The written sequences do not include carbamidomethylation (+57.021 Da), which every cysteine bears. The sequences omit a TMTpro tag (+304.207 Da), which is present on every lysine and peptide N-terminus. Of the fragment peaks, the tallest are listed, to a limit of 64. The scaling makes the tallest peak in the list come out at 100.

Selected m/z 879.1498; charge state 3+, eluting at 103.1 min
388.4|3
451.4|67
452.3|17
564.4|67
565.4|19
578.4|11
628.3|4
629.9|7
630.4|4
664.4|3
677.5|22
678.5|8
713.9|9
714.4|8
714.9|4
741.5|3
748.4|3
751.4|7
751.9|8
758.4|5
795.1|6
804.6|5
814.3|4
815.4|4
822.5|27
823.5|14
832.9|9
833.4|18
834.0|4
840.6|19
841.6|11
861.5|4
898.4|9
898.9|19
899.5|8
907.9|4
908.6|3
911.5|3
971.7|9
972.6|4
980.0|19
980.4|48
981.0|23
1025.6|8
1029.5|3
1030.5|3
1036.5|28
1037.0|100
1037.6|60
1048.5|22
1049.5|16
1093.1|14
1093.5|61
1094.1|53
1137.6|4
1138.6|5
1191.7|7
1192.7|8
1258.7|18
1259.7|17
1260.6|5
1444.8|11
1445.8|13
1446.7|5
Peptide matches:
1) SGEPFPEPISVGYMYILK	0.99
PTMs: only the fixed ones; Calculated monoisotopic mass: 2634.4264 Da; Taxon: Streptomyces formicae; Observed mass: 2634.428 Da; Stretches of unproven order: S1-G2, P6-E7, P8-I9, S10-V11
Labelled peaks:
mz,ion
1037.0,b16 2+
564.4,y2
451.4,y1
1093.5,b17 2+
1094.1,y16 2+
980.4,b15 2+
822.5,b5
981.0,y14 2+
677.5,y3
1048.5,b7
565.4,y2 isotope
840.6,y4
1258.7,b9
1259.7,b9 isotope
452.3,y1 isotope
1049.5,b7 isotope
823.5,b5 isotope
1444.8,b11
578.4,b3
841.6,y4 isotope
971.7,y5
898.4,b14 2+
713.9,b11-H2O 2+
832.9,b13 2+
678.5,y3 isotope
629.9,b9 2+
1191.7,y7
751.4,b12 2+
804.6,b5-H2O
972.6,y5 isotope
664.4,b10-H2O 2+
1029.5,y15 2+

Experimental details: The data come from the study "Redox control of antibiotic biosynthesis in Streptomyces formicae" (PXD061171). Source organism: Streptomyces formicae. Recorded for this sample: material: whole-cell biomass; medium: SFM agar; time: 5 days growth. Digestion was done with trypsin. Tandem mass spectra were obtained on Orbitrap Eclipse by means of CID fragmentation. Fragment m/z values are accurate only to about 0.5.